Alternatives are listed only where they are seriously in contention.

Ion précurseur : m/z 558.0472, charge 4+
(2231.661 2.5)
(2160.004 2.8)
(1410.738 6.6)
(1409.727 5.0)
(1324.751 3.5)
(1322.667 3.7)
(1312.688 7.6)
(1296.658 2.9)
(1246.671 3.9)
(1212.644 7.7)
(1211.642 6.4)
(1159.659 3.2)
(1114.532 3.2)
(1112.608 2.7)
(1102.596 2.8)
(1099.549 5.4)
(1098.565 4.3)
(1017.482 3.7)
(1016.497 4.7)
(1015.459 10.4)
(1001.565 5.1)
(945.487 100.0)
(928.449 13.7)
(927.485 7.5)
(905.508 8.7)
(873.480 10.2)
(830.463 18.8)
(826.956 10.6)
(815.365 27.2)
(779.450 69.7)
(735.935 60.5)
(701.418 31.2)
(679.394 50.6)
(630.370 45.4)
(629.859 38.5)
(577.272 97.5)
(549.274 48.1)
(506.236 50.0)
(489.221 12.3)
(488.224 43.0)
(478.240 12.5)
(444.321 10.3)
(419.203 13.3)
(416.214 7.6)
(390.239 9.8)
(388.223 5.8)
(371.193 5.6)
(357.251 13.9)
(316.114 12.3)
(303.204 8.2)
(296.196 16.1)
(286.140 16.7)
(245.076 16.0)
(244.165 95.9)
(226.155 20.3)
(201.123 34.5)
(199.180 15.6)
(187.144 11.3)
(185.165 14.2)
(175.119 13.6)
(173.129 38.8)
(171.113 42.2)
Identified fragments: y2-H2O 226.155, y2 244.165, y3 357.251, b3 419.203, a4 478.240, b4-H2O 488.224, b4 506.236, a5 549.274, b5 577.272, y14++ 826.956, b16-NH3++ 928.449
Proposed peptide: RDFSAPTLEDHFNKTILPK
Confidence: high, 90%
Elemental formula: C101H157N27O30 | Calculated monoisotopic mass: 2228.1590 Da | Error: +0.3 ppm | Share of listed intensity explained: 33% | Taxon: Mus musculus | Order taken from the database: R1-F3, P6-I16, P18-K19

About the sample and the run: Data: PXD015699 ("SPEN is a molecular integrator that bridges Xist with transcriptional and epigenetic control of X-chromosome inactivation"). Sample organism: Mus musculus. Sample conditions: material: nuclear extract; extract: GFP-trap immunoprecipitate. The protease used was trypsin. Measured on Q Exactive HF-X (HCD).